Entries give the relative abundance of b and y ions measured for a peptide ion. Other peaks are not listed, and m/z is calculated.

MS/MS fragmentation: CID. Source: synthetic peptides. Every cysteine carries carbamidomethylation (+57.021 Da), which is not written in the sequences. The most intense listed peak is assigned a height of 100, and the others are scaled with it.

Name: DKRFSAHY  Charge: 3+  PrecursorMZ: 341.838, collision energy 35
160.074 1 y2^2
182.081 22 y1
195.592 1 y3^2
200.619 1 b3^2
239.108 1 y4^2
244.129 1 b2
274.153 1 b4^2
312.642 2 y5^2
319.140 1 y2
353.188 1 b6^2
390.693 10 y6^2
400.230 1 b3
421.717 100 b7^2
454.741 7 y7^2
477.209 2 y4
547.299 1 b4
624.278 1 y5
634.331 1 b5
705.368 1 b6

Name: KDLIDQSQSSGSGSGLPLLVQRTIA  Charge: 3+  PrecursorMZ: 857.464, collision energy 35
244.129 1 b2
304.187 1 y3
344.211 1 y6^2
357.195 1 b6^2
357.213 1 b3
457.295 1 y8^2
460.288 3 y4
470.297 2 b4
505.821 9 y9^2
508.256 1 b9^2
562.364 1 y10^2
580.283 1 b11^2
585.324 1 b5
588.346 6 y5
623.799 1 b12^2
634.390 1 y12^2
687.415 8 y6
695.826 3 b14^2
706.417 2 y14^2
713.383 3 b6
724.337 10 b15^2
778.444 6 y16^2
780.879 40 b16^2
800.415 8 b7
800.499 8 y7
821.960 100 y17^2
829.405 9 b17^2
885.947 4 b18^2
885.989 4 y18^2
913.583 1 y8
928.473 3 b8
929.505 2 y19^2
942.489 11 b19^2
992.023 12 b20^2
993.534 4 y20^2
1010.636 23 y9
1015.505 1 b9
1051.048 1 y21^2
1056.053 4 b21^2
1102.537 1 b10
1107.590 1 y22^2
1123.720 1 y10
1134.103 2 b22^2
1159.559 1 b11
1180.741 1 y11
1184.627 20 b23^2
1221.645 1 y24^2
1246.591 1 b12
1267.773 1 y12
1303.612 1 b13
1324.795 1 y13
1390.645 1 b14
1411.827 1 y14
1447.666 1 b15
1468.848 1 y15
1555.880 1 y16
1560.750 5 b16

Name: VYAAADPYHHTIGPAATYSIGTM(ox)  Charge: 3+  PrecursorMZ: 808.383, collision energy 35
263.139 12 b2
267.101 11 y2
324.122 13 y3
334.176 7 b3
405.213 8 b4
437.206 15 y4
476.250 5 b5
524.238 25 y5
563.259 11 b10^2
591.277 13 b6
613.783 23 b11^2
670.325 51 b12^2
687.302 28 y6
688.330 21 b7
698.836 29 b13^2
718.348 30 y14^2
747.362 37 b14^2
782.881 32 b15^2
786.877 39 y15^2
788.349 16 y7
818.399 10 b16^2
859.387 12 y8
868.409 6 y16^2
868.923 25 b17^2
916.935 9 y17^2
930.424 6 y9
950.455 36 b18^2
974.449 16 y18^2
988.452 6 b9
1009.967 15 y19^2
1027.476 8 y10
1045.486 24 y20^2
1050.513 100 b20^2
1084.498 8 y11
1125.511 9 b10
1162.536 20 y22^2
1197.582 2 y12
1226.559 3 b11
1298.630 2 y13
1339.643 13 b12
1396.664 5 b13
1736.839 1 b17

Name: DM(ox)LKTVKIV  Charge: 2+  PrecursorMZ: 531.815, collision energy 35
231.170 12 y2
263.070 9 b2
280.194 1 y5^2
303.152 1 b5^2
344.242 1 y6^2
352.686 1 b6^2
359.265 6 y3
376.154 7 b3
400.784 2 y7^2
416.733 13 b7^2
458.334 3 y4
473.276 100 b8^2
474.302 28 y8^2
504.249 3 b4
559.381 4 y5
605.296 3 b5
687.476 11 y6
704.365 22 b6
800.560 6 y7
832.460 28 b7
945.544 2 b8
947.596 1 y8

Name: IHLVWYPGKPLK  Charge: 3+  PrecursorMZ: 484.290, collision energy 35
147.113 2 y1
179.128 1 y3^2
232.155 1 b4^2
243.176 1 y4^2
251.150 26 b2
260.197 3 y2
271.687 1 y5^2
320.213 44 y6^2
325.195 1 b5^2
357.250 4 y3
364.234 12 b3
401.745 5 y7^2
406.726 5 b6^2
455.253 1 b7^2
463.303 8 b4
494.784 6 y8^2
542.366 10 y5
544.319 16 y9^2
600.861 100 y10^2
639.419 67 y6
649.382 23 b5
652.879 2 b11^2
669.390 10 y11^2
802.482 4 y7
812.445 23 b6
966.520 1 b8
988.561 3 y8
1087.630 1 y9
1094.615 1 b9
1200.714 1 y10

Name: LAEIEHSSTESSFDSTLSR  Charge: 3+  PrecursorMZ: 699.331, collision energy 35
262.151 14 y2
282.161 1 y5^2
314.171 3 b3
347.182 1 b6^2
375.235 16 y3
413.209 8 y7^2
427.255 2 b4
434.214 1 b8^2
456.725 5 y8^2
476.283 23 y4
484.738 4 b9^2
500.241 9 y9^2
549.259 25 b10^2
556.298 3 b5
563.315 41 y5
592.775 16 b11^2
615.286 5 y11^2
636.291 26 b12^2
658.802 1 y12^2
678.342 100 y6
693.357 2 b6
702.318 1 y13^2
709.825 4 b13^2
767.339 51 b14^2
770.847 3 y14^2
780.389 2 b7
810.855 20 b15^2
825.410 68 y7
835.369 6 y15^2
861.379 11 b16^2
867.421 4 b8
891.911 8 y16^2
912.442 21 y8
917.921 19 b17^2
956.432 26 y17^2
961.437 11 b18^2
968.468 7 b9
991.951 3 y18^2
999.474 16 y9
1097.511 15 b10
1128.517 2 y10
1184.543 5 b11
1229.564 1 y11
1271.575 6 b12
1316.596 1 y12
1403.629 1 y13
1418.643 1 b13
1533.670 1 b14
1721.750 1 b16

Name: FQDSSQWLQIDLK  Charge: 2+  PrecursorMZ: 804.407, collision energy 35
260.197 21 y2
276.134 23 b2
365.229 1 y6^2
375.224 46 y3
391.161 15 b3
478.193 7 b4
488.308 47 y4
522.298 1 y8^2
565.225 6 b5
609.330 1 y10^2
616.366 81 y5
693.284 16 b6
729.451 76 y6
730.873 22 y12^2
879.363 20 b7
915.530 70 y7
992.447 35 b8
1043.588 25 y8
1120.506 27 b9
1130.620 31 y9
1217.652 28 y10
1233.590 47 b10
1332.679 100 y11
1348.617 28 b11
1461.701 15 b12

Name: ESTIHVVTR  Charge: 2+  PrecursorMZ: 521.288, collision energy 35
175.119 13 y1
217.082 2 b2
276.167 9 y2
306.185 26 y5^2
318.130 6 b3
334.174 1 b6^2
362.727 9 y6^2
375.235 31 y3
413.251 38 y7^2
431.214 4 b4
434.232 4 b8^2
456.767 27 y8^2
474.303 37 y4
568.273 9 b5
611.362 100 y5
667.341 9 b6
724.446 11 y6
766.409 5 b7
825.494 5 y7
867.457 8 b8
912.526 1 y8

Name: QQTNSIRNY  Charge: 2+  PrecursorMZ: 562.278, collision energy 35
182.081 31 y1
257.124 2 b2
283.158 2 y4^2
296.124 39 y2
326.674 1 y5^2
358.172 9 b3
452.225 40 y3
471.741 100 b8^2
472.215 11 b4
498.249 1 y8^2
565.309 1 y4
652.341 13 y5
672.331 2 b6
766.384 10 y6
828.432 17 b7
867.432 10 y7
942.475 15 b8
995.490 1 y8

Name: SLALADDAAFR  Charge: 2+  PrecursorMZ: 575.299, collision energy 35
175.119 2 y1
201.123 16 b2
272.160 37 b3
290.148 1 y5^2
322.187 20 y2
383.180 1 y7^2
385.245 25 b4
393.224 13 y3
439.722 5 y8^2
456.282 23 b5
464.262 10 y4
475.241 28 y9^2
531.783 1 y10^2
579.289 1 y5
686.336 5 b7
694.315 62 y6
757.373 7 b8
765.353 100 y7
828.410 13 b9
878.437 38 y8
949.474 46 y9
975.478 6 b10
1062.558 1 y10

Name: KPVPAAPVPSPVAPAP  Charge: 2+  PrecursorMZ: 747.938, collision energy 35
226.155 1 b2
284.160 16 y3
325.223 1 b3
355.198 5 y4
422.276 1 b4
454.266 1 y5
472.782 1 b10^2
493.313 3 b5
551.319 6 y6
564.350 6 b6
570.842 1 b12^2
606.361 15 b13^2
638.351 3 y7
654.887 8 b14^2
661.403 4 b7
690.406 100 b15^2
735.404 9 y8
760.472 8 b8
857.524 2 b9
931.525 3 y10
944.556 8 b10
1002.562 2 y11
1041.609 1 b11
1073.599 1 y12
1140.678 15 b12
1170.652 3 y13
1211.715 52 b13
1269.720 2 y14
1366.773 1 y15

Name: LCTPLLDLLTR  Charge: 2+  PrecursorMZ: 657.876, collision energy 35
274.122 19 b2
276.167 4 y2
365.727 1 y6^2
375.170 23 b3
389.251 4 y3
422.269 1 y7^2
470.795 3 y8^2
472.222 1 b4
502.335 5 y4
521.319 27 y9^2
585.307 3 b5
601.334 8 y10^2
617.362 16 y5
698.391 5 b6
730.446 9 y6
813.417 2 b7
843.530 3 y7
926.502 2 b8
940.583 100 y8
1039.586 4 b9
1041.630 71 y9
1140.633 2 b10
1201.661 1 y10

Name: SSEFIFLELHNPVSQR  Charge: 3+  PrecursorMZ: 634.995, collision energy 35
175.071 1 b2
175.119 1 y1
245.143 1 y4^2
293.669 4 y5^2
303.178 1 y2
304.114 4 b3
350.690 1 y6^2
390.210 8 y3
419.220 7 y7^2
451.182 9 b4
475.762 12 y8^2
489.278 3 y4
540.283 28 y9^2
564.266 16 b5
586.331 6 y5
596.825 14 y10^2
602.306 6 b10^2
659.327 2 b11^2
670.359 100 y11^2
700.374 5 y6
707.854 2 b12^2
711.335 6 b6
726.902 55 y12^2
757.388 5 b13^2
800.436 70 y13^2
800.904 70 b14^2
824.419 6 b7
837.433 1 y7
864.957 61 y14^2
908.473 3 y15^2
953.461 2 b8
1066.546 1 b9
1079.559 1 y9
1203.604 1 b10
1317.647 2 b11

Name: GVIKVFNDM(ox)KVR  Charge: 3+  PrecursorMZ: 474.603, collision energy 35
157.097 7 b2
175.119 12 y1
201.645 2 y3^2
249.176 1 b5^2
270.181 6 b3
274.187 26 y2
275.163 68 y4^2
332.676 10 y5^2
389.697 9 y6^2
398.276 3 b4
402.282 19 y3
437.245 3 b8^2
463.232 27 y7^2
497.345 9 b5
510.763 1 b9^2
512.766 54 y8^2
549.318 9 y4
574.810 3 b10^2
576.813 62 y9^2
624.344 28 b11^2
633.355 100 y10^2
644.413 8 b6
664.345 6 y5
682.890 1 y11^2
758.456 4 b7
778.388 5 y6
873.483 34 b8
925.456 4 y7
1020.518 1 b9
1024.524 3 y8
1148.613 1 b10
1152.619 1 y9